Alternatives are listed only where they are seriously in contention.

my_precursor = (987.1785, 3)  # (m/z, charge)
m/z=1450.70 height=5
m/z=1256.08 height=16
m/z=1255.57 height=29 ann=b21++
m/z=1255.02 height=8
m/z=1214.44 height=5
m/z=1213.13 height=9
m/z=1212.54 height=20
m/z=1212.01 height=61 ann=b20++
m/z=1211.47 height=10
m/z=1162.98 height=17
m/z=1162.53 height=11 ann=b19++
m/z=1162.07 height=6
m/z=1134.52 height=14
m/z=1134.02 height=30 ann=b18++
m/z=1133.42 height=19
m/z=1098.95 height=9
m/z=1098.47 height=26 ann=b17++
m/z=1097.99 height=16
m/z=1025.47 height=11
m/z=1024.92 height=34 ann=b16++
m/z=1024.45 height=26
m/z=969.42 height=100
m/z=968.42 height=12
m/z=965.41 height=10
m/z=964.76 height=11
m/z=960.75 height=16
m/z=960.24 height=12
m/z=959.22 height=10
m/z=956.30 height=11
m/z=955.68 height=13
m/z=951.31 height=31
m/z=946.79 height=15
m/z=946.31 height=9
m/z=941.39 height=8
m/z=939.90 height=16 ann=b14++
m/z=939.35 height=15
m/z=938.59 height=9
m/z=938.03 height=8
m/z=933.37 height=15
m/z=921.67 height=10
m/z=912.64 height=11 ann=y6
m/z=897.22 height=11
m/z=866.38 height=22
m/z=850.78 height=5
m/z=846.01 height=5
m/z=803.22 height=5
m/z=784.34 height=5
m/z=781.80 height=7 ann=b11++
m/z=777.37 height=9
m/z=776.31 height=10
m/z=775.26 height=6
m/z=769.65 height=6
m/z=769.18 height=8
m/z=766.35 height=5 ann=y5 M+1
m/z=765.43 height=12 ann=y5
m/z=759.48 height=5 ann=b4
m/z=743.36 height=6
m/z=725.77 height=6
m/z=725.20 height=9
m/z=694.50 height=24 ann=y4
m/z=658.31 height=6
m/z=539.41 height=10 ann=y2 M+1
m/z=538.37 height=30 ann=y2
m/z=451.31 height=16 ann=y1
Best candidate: [+304.2071]-LEPDDAM[+15.9949]EEVLEDAVAFAGVSK[+304.2071]
Estimated probability: 90%
Calculated mass: 2958.5029 Da
Backbone bonds with an ion: 9 of 21
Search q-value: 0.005
Protein's organism: Streptomyces formicae
Measured neutral mass: 2958.514 Da
Order taken from the database: L1-D4, D5-L11, E12-A14, V15-A16

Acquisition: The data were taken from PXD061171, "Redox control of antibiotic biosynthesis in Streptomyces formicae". Source species: Streptomyces formicae. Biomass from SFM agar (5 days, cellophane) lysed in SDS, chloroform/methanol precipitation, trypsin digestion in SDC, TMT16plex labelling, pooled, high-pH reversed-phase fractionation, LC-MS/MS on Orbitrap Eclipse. Conditions of this sample: material: whole-cell biomass; medium: SFM agar; time: 5 days growth. Proteolysis was carried out with trypsin. Acquired on Orbitrap Eclipse with CID. Expect fragment mass errors of up to 0.5 m/z.